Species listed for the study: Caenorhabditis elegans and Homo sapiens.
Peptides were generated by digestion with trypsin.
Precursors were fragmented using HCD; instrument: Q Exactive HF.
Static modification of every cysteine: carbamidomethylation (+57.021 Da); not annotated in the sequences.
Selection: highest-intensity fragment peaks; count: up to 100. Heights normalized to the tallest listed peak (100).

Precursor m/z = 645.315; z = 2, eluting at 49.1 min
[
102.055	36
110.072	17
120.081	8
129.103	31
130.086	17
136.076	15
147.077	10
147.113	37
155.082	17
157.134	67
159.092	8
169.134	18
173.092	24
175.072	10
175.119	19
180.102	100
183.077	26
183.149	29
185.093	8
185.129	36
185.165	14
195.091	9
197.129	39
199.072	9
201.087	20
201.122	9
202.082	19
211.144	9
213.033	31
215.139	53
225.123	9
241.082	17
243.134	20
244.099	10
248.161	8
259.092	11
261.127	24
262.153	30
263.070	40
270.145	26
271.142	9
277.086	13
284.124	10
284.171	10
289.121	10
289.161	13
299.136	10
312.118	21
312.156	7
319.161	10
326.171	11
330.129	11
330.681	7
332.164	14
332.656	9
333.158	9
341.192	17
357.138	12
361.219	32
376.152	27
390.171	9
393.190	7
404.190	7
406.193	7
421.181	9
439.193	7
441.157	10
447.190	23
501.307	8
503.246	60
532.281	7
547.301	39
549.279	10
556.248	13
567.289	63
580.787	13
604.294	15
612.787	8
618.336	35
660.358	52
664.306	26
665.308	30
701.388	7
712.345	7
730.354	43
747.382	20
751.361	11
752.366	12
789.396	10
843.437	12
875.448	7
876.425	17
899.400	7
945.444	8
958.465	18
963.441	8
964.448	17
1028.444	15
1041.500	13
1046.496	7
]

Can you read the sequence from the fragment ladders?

Precursor record: m/z 645.315 | charge 2+ | neutral mass 1288.615 Da.

y series, reading in from the C-terminus, initial value water plus a proton (19.018):
y1 147.113: +128.095 = K
y2 284.171: +137.058 = H
y3 341.192: +57.021 = G
y5 567.289: +226.097 = a gap that may be E + P (this step gives no order)
y6 730.354: +163.065 = Y
y7 843.437: +113.083 = L/I
y8 958.465: +115.028 = D
From: last y ion; to: whole peptide (MH+); difference: 331.16 = unidentified residues

The b series is read from the N-terminus and starts from a proton (1.007):
b2 185.129: +184.122 = a gap that may be A + L/I (this step gives no order)
b3 332.164: +147.035 = M(+15.99)
b4 447.190: +115.026 = D

The steps fix <184.122>M(+15.99)DLY<226.097>GHK, where a mass stands for residues that they leave open. Mass does not tell L from I, so L stands for either.

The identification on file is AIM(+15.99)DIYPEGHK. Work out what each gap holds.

184.122 Da is AI, whose residues add up to 184.121.
226.097 Da is PE, whose residues add up to 226.095.
Its calculated mass is 1288.612 Da, and the precursor gives 1288.615.

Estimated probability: 99%
Fragment matches: 102.055 is imm(E); 110.072 is imm(H); 129.103 is y1-18; 130.086 is y1-17; 136.076 is imm(Y); 147.113 is y1; 157.134 is a2; 185.129 is b2; 284.124 is internal PEG; 284.171 is y2; 332.164 is b3; 341.192 is y3; 376.152 is internal IM(+15.99)D; 421.181 is internal PEGH; 447.190 is b4; 549.279 is y5-18; 567.289 is y5; 712.345 is y6-18; 730.354 is y6; 843.437 is y7; 958.465 is y8; 1041.500 is y9-64
Likely interfering peptide: IM(+15.99)EM(+15.99)FTPSGDK, 2+, precursor 644.29. Ions: 261.127 is b2; 319.161 is y3; 390.171 is b3; 406.193 is y4; 503.246 is y5; 604.294 is y6; 751.361 is y7